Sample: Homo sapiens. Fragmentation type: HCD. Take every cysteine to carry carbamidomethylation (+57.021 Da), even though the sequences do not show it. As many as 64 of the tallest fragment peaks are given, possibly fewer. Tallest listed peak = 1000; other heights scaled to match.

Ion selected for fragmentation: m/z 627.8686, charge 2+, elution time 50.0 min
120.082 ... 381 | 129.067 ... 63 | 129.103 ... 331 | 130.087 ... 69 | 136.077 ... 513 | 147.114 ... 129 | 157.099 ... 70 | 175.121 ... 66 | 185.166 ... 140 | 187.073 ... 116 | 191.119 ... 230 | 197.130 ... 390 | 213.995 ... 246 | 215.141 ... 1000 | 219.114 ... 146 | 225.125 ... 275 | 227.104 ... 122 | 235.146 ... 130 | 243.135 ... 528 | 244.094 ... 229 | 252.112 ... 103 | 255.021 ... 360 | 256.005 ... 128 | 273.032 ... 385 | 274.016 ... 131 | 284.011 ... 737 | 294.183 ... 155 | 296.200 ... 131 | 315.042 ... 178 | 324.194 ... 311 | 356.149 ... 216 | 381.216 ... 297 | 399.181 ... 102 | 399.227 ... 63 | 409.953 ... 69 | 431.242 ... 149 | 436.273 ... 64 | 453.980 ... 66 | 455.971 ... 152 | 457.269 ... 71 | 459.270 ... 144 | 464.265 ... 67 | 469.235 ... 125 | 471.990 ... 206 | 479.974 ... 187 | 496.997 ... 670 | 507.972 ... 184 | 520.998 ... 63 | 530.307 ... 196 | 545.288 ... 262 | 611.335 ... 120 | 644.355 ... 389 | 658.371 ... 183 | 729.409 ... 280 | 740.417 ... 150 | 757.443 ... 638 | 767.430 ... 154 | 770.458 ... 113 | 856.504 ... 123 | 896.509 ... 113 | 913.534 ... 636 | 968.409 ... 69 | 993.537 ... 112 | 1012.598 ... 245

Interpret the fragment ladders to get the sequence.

Precursor m/z 627.8686 at 2+ works out to 1253.723 Da neutral mass.

y series from the C-terminal end, starting value H2O + H+ (19.018):
y1 147.114: +128.096 = K
y2 294.183: +147.069 = F
y3 431.242: +137.059 = H
y4 545.288: +114.046 = N
y5 644.355: +99.067 = V
y6 757.443: +113.088 = L/I
y7 856.504: +99.061 = V
y8 913.534: +57.030 = G
y9 1012.598: +99.064 = V
From the end of the y ladder to the whole peptide (MH+): 242.13 = perhaps E + L/I, or K + N (order unknown)

Stepping through the b ions from the N-terminus, beginning from a proton (1.007):
b2 243.135: +242.128 = perhaps E + L/I, or K + N (order unknown)
b(n) 399.227: +156.092 = perhaps R, or G + V (order unknown)

Together the steps give {242.128}VGVLVNHFK, with each open stretch written as its mass. L = Leu or Ile.

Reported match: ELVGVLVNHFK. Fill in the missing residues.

242.128: EL, 242.127 by calculation
Peptide mass: 1253.713 Da (calculated).

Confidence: 99%
Marked peaks:
- y1, 147.114
- y2, 294.183
- y3, 431.242
- y4, 545.288
- y5, 644.355
- y6, 757.443
- y7, 856.504
- y8, 913.534
- y8 2+, 457.269
- y9, 1012.598
- b2, 243.135
- b4, 399.227
- y1-H2O, 129.103
- y1-NH3, 130.087
- y6-NH3, 740.417
- y8-NH3, 896.509
- b2-H2O, 225.125
- b3-H2O, 324.194
- b4-H2O, 381.216
- a2, 215.141
- int. VG, 157.099
- int. NH, 252.112
- int. NHF, 399.181
- int. LVNH, 464.265
- F immonium, 120.082